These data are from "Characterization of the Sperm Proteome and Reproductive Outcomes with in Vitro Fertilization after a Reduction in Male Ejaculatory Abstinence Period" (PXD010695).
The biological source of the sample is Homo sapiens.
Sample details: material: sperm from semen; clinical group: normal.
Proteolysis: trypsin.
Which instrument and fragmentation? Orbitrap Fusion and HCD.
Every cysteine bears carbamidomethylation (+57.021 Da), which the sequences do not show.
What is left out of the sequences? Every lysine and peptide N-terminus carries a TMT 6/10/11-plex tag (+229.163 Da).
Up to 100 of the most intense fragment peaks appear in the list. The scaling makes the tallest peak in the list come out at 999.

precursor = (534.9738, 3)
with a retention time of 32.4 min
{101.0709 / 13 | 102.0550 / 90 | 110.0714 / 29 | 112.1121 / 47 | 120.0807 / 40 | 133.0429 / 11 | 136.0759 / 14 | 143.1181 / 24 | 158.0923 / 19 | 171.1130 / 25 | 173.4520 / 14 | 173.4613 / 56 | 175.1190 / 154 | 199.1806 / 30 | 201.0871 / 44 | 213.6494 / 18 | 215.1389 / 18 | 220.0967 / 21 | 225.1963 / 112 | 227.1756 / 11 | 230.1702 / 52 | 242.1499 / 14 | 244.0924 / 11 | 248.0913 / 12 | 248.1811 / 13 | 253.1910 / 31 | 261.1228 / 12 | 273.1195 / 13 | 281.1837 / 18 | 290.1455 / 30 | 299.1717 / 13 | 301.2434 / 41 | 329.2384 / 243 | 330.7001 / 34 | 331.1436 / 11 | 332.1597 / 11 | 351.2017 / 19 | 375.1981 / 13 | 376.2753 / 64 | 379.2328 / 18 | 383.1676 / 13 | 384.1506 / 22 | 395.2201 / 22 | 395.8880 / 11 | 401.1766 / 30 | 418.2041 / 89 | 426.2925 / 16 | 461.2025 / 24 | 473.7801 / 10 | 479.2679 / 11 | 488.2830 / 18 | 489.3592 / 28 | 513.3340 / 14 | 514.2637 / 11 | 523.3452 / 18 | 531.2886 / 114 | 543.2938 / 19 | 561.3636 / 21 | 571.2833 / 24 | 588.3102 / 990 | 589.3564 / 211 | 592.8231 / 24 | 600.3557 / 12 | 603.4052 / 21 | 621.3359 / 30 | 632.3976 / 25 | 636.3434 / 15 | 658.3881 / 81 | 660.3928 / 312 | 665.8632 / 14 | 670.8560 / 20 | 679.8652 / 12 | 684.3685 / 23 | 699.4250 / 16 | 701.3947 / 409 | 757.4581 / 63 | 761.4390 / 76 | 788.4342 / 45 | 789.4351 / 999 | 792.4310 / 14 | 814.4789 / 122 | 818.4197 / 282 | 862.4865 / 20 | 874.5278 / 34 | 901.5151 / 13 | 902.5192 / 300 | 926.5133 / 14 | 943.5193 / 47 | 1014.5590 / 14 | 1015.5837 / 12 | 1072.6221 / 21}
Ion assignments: 175.1190 (y1), 290.1455 (y2), 418.2041 (y3), 531.2886 (y4), 588.3102 (y5), 701.3947 (y6), 351.2017 (y6 2+), 814.4789 (y7), 943.5193 (y8), 1014.5590 (y9), 329.2384 (b1), 426.2925 (b2), 589.3564 (b3), 660.3928 (b4), 789.4351 (b5), 902.5192 (b6), 1072.6221 (b8), 158.0923 (y1-NH3), 273.1195 (y2-NH3), 401.1766 (y3-NH3), 514.2637 (y4-NH3), 571.2833 (y5-NH3), 684.3685 (y6-NH3), 301.2434 (a1), 561.3636 (a3), 632.3976 (a4), 761.4390 (a5), 874.5278 (a6), 143.1181 (int. LG-CO), 171.1130 (int. LG), 199.1806 (int. LL-CO), 201.0871 (int. AE), 227.1756 (int. LL), 242.1499 (int. LQ), 244.0924 (int. QD), 261.1228 (int. PY), 299.1717 (int. GLQ), 332.1597 (int. PYA), 461.2025 (int. PYAE), 101.0709 (immonium Q), 102.0550 (immonium E), 136.0759 (immonium Y), 230.1702 (cleaved tag)
Proposed peptides:
1) VPYAELLGLQDR (0.99)
Formula: C70[13C]4H120N17[15N]O21 | Matched intensity: 76% | Bonds covered: 11 of 11 | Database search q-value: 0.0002 | Protein match: Octanoyl-[acyl-carrier-protein]:protein N-octanoyltransferase LIPT2, mitochondrial (LIPT2, A6NK58) | Order not shown by the fragments: none